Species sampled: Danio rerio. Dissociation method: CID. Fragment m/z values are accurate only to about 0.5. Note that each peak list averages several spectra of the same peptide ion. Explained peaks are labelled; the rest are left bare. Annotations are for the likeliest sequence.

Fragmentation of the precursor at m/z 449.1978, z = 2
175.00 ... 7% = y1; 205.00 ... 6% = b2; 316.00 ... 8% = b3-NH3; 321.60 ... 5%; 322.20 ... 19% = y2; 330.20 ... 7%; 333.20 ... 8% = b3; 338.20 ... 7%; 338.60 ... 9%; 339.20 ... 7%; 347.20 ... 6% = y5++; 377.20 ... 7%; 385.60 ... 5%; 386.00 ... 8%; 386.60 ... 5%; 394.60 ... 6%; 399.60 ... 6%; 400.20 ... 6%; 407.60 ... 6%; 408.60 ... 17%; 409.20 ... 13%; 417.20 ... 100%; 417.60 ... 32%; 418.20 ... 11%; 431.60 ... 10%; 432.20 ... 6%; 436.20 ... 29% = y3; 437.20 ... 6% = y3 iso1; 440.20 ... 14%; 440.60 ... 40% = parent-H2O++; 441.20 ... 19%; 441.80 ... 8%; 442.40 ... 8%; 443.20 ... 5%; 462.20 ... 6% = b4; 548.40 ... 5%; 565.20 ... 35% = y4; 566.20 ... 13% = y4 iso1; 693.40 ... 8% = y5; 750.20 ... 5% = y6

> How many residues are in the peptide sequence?
It contains 7 residues.

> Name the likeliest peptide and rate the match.
M[+15.9949]GQENFR, very strong

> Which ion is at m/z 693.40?
m/z 693.40 is labelled y5, which refers to the last 5 residues (QENFR), charge 1+.

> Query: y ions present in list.
y1, y2, y3, y4, y5 and y6.

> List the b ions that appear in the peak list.
b2, b3 and b4.